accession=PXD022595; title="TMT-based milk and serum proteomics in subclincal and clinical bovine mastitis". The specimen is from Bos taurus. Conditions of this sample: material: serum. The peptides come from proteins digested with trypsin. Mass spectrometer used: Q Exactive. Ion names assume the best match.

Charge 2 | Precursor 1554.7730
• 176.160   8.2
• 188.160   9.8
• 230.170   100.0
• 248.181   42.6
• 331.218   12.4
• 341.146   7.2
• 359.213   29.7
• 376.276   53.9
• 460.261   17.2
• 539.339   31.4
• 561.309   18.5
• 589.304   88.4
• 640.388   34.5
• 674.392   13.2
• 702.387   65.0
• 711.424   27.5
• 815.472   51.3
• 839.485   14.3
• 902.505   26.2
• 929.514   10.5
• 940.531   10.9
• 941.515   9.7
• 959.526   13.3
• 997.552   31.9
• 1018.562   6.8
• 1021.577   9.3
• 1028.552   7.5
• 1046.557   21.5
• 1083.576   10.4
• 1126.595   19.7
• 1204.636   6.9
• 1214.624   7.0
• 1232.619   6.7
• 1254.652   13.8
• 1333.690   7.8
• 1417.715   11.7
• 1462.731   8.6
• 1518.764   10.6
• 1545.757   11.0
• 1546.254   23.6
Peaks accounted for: y1 = 376.276 | y2 = 539.339 | y3 = 640.388 | y4 = 711.424 | y5 = 839.485 | y6 = 940.531 | y7 = 997.552 | y8 = 1126.595 | y9 = 1254.652 | y10 = 1417.715 | y11 = 1518.764 | b1 = 359.213 | b2 = 460.261 | b3 = 589.304 | b4 = 702.387 | b5 = 815.472 | b6 = 902.505 | b7 = 959.526 | b8 = 1046.557 | b10 = 1333.690 | b11 = 1462.731 | b7-H2O = 941.515 | b8-H2O = 1028.552 | b9-H2O = 1214.624 | a1 = 331.218 | a3 = 561.309 | a4 = 674.392 | a8 = 1018.562 | precursor-H2O^2+ = 1545.757 | precursor-NH3^2+ = 1546.254 | tag ion = 230.170
First choice: [+229.1629]-ETEILSGSWTEQTYQEGTQATYK[+229.1629] (confidence 0.99)
Mods: a TMT 6/10/11-plex tag on the N-terminus and a TMT 6/10/11-plex tag on K23 | Formula: C131[13C]8H212N30[15N]2O48 | Backbone bonds with an ion: 21 of 22 | Source protein: Complement factor H (CFH, Q28085) | Position in protein: 29-51 | Organism: Bos taurus | Order taken from the database: W9-T10